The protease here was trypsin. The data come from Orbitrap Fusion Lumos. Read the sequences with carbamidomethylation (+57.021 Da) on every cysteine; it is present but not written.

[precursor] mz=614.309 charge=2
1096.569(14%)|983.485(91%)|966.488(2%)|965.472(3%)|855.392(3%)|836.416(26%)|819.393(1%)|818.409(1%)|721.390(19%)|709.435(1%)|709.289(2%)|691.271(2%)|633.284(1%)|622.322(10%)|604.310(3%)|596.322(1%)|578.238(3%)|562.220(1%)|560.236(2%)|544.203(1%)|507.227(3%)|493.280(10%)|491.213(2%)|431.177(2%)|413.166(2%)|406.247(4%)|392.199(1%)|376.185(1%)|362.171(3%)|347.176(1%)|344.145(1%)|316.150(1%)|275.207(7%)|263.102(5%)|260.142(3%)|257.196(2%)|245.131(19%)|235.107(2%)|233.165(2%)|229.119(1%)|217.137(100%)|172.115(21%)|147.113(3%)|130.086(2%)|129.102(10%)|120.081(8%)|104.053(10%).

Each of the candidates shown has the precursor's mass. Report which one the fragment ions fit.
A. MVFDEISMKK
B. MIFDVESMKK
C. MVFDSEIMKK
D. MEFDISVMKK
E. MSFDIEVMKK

Candidate B, MIFDVESMKK.

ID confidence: 99%
Marked peaks:
217.137,a2
983.485,y8
836.416,y7
721.390,y6
245.131,b2
1096.569,y9
622.322,y5
493.280,y4
104.053,immonium M
129.102,y1-H2O
120.081,immonium F
275.207,y2
263.102,internal FD
406.247,y3
260.142,internal MK
965.472,y8-H2O
147.113,y1
604.310,y5-H2O
362.171,internal FDV
507.227,b4
431.177,internal DVES
491.213,internal FDVE
130.086,y1-NH3
257.196,y2-H2O
235.107,internal FD-CO
392.199,b3
347.176,internal SMK
229.119,internal VE
376.185,internal IFD
316.150,internal VES
344.145,internal DVE
818.409,y7-H2O
819.393,y7-NH3